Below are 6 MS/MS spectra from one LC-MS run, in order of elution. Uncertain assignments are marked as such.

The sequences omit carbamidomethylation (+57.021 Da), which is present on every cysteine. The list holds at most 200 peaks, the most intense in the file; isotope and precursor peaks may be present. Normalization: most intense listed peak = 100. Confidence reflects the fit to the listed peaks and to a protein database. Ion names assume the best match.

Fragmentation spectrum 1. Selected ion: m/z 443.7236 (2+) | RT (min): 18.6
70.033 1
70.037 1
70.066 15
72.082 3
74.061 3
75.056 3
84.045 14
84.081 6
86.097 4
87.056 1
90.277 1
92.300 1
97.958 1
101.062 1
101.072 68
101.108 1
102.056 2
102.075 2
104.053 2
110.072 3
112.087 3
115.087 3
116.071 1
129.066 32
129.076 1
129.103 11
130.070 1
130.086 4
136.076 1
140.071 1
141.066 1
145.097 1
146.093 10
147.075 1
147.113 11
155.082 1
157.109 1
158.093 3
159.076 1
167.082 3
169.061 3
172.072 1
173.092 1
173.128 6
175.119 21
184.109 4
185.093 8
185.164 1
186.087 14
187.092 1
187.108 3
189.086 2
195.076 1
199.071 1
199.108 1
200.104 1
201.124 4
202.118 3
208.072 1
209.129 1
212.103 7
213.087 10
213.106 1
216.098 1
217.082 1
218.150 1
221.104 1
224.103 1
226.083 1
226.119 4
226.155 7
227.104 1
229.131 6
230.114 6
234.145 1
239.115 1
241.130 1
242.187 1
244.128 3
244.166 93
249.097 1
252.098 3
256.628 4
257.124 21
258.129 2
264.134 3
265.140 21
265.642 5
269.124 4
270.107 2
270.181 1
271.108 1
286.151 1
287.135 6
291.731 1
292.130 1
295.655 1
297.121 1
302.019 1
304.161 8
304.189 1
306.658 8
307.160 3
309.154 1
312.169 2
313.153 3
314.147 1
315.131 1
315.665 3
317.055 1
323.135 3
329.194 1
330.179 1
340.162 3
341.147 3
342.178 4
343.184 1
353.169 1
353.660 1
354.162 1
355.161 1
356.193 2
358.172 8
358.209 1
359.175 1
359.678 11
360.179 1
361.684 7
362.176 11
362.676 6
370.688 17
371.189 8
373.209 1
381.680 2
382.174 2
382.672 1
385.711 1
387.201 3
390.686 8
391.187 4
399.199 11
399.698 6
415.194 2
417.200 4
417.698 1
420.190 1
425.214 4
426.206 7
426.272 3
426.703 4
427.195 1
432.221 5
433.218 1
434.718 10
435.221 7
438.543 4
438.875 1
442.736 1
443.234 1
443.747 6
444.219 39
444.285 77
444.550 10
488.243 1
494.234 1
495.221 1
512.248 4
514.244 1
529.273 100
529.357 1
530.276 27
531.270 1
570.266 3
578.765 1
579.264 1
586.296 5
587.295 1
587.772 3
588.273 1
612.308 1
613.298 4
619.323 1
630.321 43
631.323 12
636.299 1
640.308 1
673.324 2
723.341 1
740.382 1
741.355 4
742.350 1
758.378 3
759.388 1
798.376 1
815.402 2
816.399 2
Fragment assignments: y1 +R = 175.119, y2 +E = 304.161, y3 +Q = 432.221, y4 +P = 529.273, y4++ = 265.140, y5 +T = 630.321, y5++ = 315.665, y6 +Q = 758.378, y7 +G = 815.402, b2 +AG = 129.066, b3 +Q = 257.124, b4 +T = 358.172, y1-H2O = 157.109, y1-NH3 = 158.093, y2-H2O = 286.151, y2-NH3 = 287.135, y3-NH3 = 415.194, y4-NH3 = 512.248, y4-NH3++ = 256.628, y5-H2O = 612.308, y5-NH3 = 613.298, y5-H2O++ = 306.658, y6-NH3 = 741.355, y6-H2O++ = 370.688, y7-NH3 = 798.376, y7-H2O++ = 399.199, b3-H2O = 239.115, b4-H2O = 340.162, b4-NH3 = 341.147, a2 = 101.072, a3 = 229.131, a4 = 330.179, precursor-H2O++ = 434.718, int(GQ) = 186.087, int(TP) = 199.108, int(QT-CO) = 202.118, int(QT-H2O) = 212.103, int(PQ) = 226.119, int(QT) = 230.114, int(PQE) = 355.161, imm(P) = 70.066, imm(T) = 74.061, imm(E-H2O) = 84.045, imm(E) = 102.056, imm(R-NH3) = 112.087, a2 13C = 102.075, b2 13C = 130.070, int(GQ) 13C = 187.092, int(QT-H2O) 13C = 213.106, b3 13C = 258.129, y4++ 13C = 265.642, y5-H2O++ 13C = 307.160, b4 13C = 359.175, y6-H2O++ 13C = 371.189, y7-H2O++ 13C = 399.698, precursor-H2O++ 13C = 435.221, y4 13C = 530.276, y5 13C = 631.323, y7 13C = 816.399
Putative peptide: AGQTPQER (0.99)

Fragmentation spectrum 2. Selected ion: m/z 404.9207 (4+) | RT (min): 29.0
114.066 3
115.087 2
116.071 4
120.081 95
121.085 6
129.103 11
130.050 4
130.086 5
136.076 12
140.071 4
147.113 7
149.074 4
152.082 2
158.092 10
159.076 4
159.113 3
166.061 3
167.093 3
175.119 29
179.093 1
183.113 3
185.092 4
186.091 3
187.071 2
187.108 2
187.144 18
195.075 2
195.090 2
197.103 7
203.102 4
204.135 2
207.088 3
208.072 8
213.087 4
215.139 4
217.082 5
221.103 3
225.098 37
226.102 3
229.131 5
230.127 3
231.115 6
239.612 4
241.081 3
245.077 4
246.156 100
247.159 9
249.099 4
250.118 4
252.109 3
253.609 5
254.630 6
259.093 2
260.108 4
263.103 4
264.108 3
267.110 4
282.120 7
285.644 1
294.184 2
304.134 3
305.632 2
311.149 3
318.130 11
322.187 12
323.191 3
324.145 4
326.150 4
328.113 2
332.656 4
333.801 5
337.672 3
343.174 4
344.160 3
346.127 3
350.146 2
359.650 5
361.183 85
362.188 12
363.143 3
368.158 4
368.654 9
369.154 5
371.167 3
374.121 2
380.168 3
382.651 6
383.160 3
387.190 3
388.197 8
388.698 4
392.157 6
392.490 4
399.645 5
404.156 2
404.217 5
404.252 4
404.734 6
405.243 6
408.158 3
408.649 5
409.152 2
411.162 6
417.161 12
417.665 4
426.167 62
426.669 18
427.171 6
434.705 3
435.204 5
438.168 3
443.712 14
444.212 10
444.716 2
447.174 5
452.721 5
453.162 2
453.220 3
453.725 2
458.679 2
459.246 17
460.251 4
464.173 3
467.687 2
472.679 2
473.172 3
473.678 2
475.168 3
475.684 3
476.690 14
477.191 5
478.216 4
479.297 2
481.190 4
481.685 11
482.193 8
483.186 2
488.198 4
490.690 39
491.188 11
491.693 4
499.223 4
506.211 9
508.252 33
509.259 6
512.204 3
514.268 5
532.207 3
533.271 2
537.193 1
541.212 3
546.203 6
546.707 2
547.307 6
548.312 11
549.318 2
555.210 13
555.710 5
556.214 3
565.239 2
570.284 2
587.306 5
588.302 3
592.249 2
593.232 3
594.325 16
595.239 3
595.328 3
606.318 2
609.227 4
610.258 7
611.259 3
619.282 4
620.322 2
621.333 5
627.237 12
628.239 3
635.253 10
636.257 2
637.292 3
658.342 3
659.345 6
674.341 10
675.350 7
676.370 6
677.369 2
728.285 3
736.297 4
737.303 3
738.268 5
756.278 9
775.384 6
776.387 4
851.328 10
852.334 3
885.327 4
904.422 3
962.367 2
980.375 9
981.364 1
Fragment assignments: y1 +R = 175.119, y3 +EM = 435.204, y5 +MA = 637.292, b4 = 592.249, b6 +CV = 851.328, b7 +E = 980.375, y1-NH3 = 158.092, y5-H2O = 619.282, b7-H2O = 962.367, imm(F) = 120.081, imm(F) 13C = 121.085, b6 13C = 852.334
Putative peptide: FEEWCVEMAEMR (0.75); alternatively other (0.25)
Probable second peptide in the scan: TEHNQVETSQHFR (4+, m/z 403.94): y2 = 322.187, b3 = 368.158, y3 = 459.246, y4 = 587.306, b5 = 610.258, y5 = 674.341, y6 = 775.384, y7 = 904.422

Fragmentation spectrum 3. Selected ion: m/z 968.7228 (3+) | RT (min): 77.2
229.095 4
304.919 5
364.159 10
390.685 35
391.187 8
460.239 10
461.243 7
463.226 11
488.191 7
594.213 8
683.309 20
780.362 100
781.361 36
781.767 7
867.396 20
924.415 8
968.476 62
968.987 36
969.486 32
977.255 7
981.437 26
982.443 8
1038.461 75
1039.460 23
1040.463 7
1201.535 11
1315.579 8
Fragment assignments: y5 = 463.226, y7 +GY = 683.309, y8 +P = 780.362, y8++ = 390.685, y9 +S = 867.396, y10 +G = 924.415, y11 +G = 981.437, y12 +G = 1038.461, y13 +Y = 1201.535, y15 +GG = 1315.579, b4 = 229.095, b7-H2O = 488.191, y8++ 13C = 391.187, y8 13C = 781.361, y11 13C = 982.443, y12 13C = 1039.460, y12 13C2 = 1040.463
Putative peptide: GGGGYGGSGDGYNGFGNDGGYGGGSPGYSGGSR (0.90)

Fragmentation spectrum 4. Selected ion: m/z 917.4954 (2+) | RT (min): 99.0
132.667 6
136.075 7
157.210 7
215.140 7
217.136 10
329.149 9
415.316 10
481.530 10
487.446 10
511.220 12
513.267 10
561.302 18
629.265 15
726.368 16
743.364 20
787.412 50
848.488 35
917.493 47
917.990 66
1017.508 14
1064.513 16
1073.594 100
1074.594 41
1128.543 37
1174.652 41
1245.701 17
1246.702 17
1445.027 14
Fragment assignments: y8 = 848.488, y10 +PQ = 1073.594, y11 +T = 1174.652, y12 +A = 1245.701, b8-H2O = 743.364, a2 = 217.136, precursor++ = 917.493, int(LT) = 215.140, int(PSSGLA) = 513.267, precursor++ 13C = 917.990, y10 13C = 1074.594, y12 13C = 1246.702
Putative peptide: FPSSGLATPQPTALTFAK (0.60); alternatively other (0.40)

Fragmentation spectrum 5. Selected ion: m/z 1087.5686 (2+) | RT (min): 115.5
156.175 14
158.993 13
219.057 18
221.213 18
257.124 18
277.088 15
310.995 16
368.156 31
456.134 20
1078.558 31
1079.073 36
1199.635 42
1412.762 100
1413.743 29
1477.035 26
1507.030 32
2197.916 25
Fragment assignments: y10 = 1199.635, y12 +NV = 1412.762, b2 +QQ = 257.124, b3-NH3 = 368.156, precursor-H2O++ = 1078.558
Putative peptide: QQQYTLNVEQNVAEQLLR (0.60); alternatively other (0.40)

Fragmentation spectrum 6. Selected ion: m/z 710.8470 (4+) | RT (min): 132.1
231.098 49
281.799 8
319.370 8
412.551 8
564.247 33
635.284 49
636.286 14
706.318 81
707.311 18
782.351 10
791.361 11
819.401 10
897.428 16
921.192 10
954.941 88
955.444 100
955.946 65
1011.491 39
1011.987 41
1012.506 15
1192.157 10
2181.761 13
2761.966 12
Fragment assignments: y5 = 564.247, y6 +A = 635.284, y7 +A = 706.318, y8 +L = 819.401, b14++ = 791.361, b16++ +LV = 897.428, b17++ +D = 954.941, b18++ +L = 1011.491, b14-H2O++ = 782.351, y6 13C = 636.286, b17++ 13C = 955.444, b17++ 13C2 = 955.946, b18++ 13C = 1011.987
Putative peptide: DGVEDHSPLMYHISLVDLLAACAEGK (0.90)

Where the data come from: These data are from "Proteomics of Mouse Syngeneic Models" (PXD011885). Taxon: Mus musculus. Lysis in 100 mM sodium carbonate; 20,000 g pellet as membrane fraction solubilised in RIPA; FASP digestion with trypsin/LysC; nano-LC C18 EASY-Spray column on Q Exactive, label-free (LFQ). Conditions of this sample: strain: EMT6; tumor type: breast cancer; extract: membrane-enriched fraction. Enzyme used for proteolysis: trypsin. Instrument: Q Exactive; fragmentation: HCD.